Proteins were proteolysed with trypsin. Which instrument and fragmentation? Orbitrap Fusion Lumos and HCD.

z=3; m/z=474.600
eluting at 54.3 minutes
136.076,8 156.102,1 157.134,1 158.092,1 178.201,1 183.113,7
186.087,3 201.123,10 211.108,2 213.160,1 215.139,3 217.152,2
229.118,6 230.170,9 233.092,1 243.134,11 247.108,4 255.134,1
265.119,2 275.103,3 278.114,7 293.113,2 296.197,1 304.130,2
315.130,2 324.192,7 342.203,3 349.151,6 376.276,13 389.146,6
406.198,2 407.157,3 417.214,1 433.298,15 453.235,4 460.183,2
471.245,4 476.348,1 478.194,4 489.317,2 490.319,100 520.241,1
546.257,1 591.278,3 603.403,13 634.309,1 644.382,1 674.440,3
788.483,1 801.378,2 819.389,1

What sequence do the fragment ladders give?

For the precursor at m/z 474.600 in charge state 3+, the neutral mass is 1420.778 Da.

Here is the y series, read from the C-terminus and starting from water plus a proton (19.018):
y1 376.276: +357.258 = K(+229.16)
y2 433.298: +57.022 = G
y3 490.319: +57.021 = G
y4 603.403: +113.084 = L/I
y5 674.440: +71.037 = A
y6 788.483: +114.043 = N
Remainder from the last y ion to MH+: 633.30 = an open gap

b ladder, read from the N-terminal end, beginning with a proton (1.007):
b2 229.118: +228.111 = a mass that would fit D + L/I, or E + V, or M + P
b3 342.203: +113.085 = L/I
b4 471.245: +129.042 = E
b5 634.309: +163.064 = Y
b7 819.389: +185.080 = a mass that would fit A + N, or G + Q

These steps get as far as <228.111>LEYNALGGK[TMT6plex], leaving the gaps open. Each L may be isoleucine.

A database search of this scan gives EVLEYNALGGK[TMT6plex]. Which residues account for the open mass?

228.111 Da is EV, whose residues add up to 228.111.
Its calculated mass is 1420.776 Da, and the precursor gives 1420.778.

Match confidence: 0.99
Annotation:
  376.276 y(1)
  433.298 y(2)
  217.152 y(2)++
  490.319 y(3)
  603.403 y(4)
  674.440 y(5)
  788.483 y(6)
  229.118 b(2)
  342.203 b(3)
  471.245 b(4)
  634.309 b(5)
  819.389 b(7)
  211.108 b(2)-H2O
  324.192 b(3)-H2O
  453.235 b(4)-H2O
  801.378 b(7)-H2O
  201.123 a(2)
  158.092 internal NA-CO
  186.087 internal NA
  213.160 internal VL
  215.139 internal LE-CO
  243.134 internal LE
  265.119 internal EY-CO
  275.103 internal EY-H2O
  278.114 internal YN
  293.113 internal EY
  349.151 internal YNA
  389.146 internal EYN-H2O
  406.198 internal LEY
  407.157 internal EYN
  478.194 internal EYNA
  520.241 internal LEYN
  136.076 immonium Y
  230.170 whole tag